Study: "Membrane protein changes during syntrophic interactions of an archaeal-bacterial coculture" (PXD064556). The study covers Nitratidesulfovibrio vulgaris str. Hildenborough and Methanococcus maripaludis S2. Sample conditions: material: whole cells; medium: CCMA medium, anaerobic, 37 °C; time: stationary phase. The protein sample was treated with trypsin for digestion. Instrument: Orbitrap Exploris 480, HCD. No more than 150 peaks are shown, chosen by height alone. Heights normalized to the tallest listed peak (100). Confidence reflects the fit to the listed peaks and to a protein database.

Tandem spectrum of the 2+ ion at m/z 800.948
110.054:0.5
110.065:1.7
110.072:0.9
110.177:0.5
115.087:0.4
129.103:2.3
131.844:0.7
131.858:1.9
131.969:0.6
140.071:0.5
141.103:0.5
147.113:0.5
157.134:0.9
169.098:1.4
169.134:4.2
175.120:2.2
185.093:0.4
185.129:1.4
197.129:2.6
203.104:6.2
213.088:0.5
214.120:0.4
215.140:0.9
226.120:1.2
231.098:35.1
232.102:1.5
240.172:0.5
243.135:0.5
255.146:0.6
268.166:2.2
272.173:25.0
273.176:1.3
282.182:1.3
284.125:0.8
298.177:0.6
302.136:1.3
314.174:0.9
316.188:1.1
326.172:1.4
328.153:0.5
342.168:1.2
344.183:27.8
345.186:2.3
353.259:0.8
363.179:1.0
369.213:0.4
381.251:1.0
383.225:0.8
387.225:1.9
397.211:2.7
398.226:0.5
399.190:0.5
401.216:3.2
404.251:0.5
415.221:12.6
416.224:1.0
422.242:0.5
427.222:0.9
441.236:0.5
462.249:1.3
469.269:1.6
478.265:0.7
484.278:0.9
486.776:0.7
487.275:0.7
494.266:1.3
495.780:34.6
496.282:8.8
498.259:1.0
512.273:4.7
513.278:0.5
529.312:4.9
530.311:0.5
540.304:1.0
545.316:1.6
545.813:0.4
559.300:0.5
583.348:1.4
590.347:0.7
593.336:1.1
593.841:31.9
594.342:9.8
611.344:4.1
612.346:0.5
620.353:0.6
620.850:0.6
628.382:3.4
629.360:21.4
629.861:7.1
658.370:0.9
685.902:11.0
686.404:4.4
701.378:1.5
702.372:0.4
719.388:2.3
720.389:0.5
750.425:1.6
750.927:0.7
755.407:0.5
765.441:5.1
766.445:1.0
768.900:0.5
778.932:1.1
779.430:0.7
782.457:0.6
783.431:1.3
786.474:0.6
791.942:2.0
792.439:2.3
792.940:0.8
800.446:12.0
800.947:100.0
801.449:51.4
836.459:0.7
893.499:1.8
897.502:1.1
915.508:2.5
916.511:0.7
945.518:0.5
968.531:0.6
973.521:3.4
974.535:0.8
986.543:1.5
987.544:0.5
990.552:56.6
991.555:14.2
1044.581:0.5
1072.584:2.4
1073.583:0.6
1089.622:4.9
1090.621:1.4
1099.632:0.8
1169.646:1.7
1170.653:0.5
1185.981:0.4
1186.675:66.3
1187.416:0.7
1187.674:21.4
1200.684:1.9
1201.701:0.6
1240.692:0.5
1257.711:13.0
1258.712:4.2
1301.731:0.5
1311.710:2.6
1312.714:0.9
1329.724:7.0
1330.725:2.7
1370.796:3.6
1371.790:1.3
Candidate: TEIAPVPQHVKEPR (confidence 99%)
Monoisotopic mass: 1599.8733 Da
Explained intensity: 93%
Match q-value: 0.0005
Protein match: Sulfite reductase, dissimilatory-type subunit alpha (dsvA, P45574)
Species: Nitratidesulfovibrio vulgaris
Cleavage: one end was not made by the enzyme
Residues the ladder does not order: none
Peaks accounted for: 110.072 = H immonium | 141.103 = internal AP-CO | 157.134 = internal IA-CO | 169.098 = internal AP | 169.134 = internal PV-CO | 175.120 = y1 | 185.129 = internal IA | 197.129 = internal PV | 203.104 = a2 | 213.088 = b2-H2O | 215.140 = internal EI-CO | 226.120 = internal PQ | 231.098 = b2 | 232.102 = b2+i | 243.135 = internal EI | 255.146 = y2-NH3 | 268.166 = internal APV | 272.173 = y2 | 273.176 = y2+i | 282.182 = internal IAP | 314.174 = internal EIA | 316.188 = a3 | 326.172 = b3-H2O | 344.183 = b3 | 345.186 = b3+i | 363.179 = internal PQH | 381.251 = internal IAPV | 387.225 = a4 | 397.211 = b4-H2O | 401.216 = y3 | 415.221 = b4 | 416.224 = b4+i | 422.242 = internal PVPQ | 462.249 = internal VPQH | 484.278 = a5 | 486.776 = y8-H2O²⁺ | 487.275 = y8-H2O²⁺+i | 494.266 = b5-H2O | 495.780 = y8²⁺ | 496.282 = y8²⁺+i | 512.273 = b5 | 513.278 = b5+i | 529.312 = y4 | 530.311 = y4+i | 545.316 = y9²⁺ | 545.813 = y9²⁺+i | 559.300 = internal PVPQH | 583.348 = a6 | 590.347 = internal PQHVK | 593.336 = b6-H2O | 593.841 = y10²⁺ | 594.342 = y10²⁺+i | 611.344 = b6 | 612.346 = b6+i | 620.353 = y11-H2O²⁺ | 620.850 = y11-H2O²⁺+i | 628.382 = y5 | 629.360 = y11²⁺ | 629.861 = y11²⁺+i | 658.370 = internal PVPQHV | 685.902 = y12²⁺ | 686.404 = y12²⁺+i | 719.388 = internal PQHVKE | 720.389 = internal PQHVKE+i | 750.425 = y13²⁺ | 750.927 = y13²⁺+i | 765.441 = y6 | 766.445 = y6+i | 791.942 = prec-H2O²⁺ | 792.439 = prec-NH3²⁺ | 792.940 = prec-NH3²⁺+i | 800.947 = prec²⁺ | 801.449 = prec²⁺+i | 836.459 = b8 | 893.499 = y7 | 945.518 = a9 | 973.521 = b9 | 990.552 = y8 | 991.555 = y8+i | 1072.584 = b10 | 1073.583 = b10+i | 1089.622 = y9 | 1090.621 = y9+i | 1169.646 = y10-NH3 | 1170.653 = y10-NH3+i | 1186.675 = y10 | 1187.674 = y10+i | 1200.684 = b11 | 1240.692 = y11-NH3 | 1257.711 = y11 | 1258.712 = y11+i | 1301.731 = a12 | 1311.710 = b12-H2O | 1312.714 = b12-H2O+i | 1329.724 = b12 | 1330.725 = b12+i | 1370.796 = y12 | 1371.790 = y12+i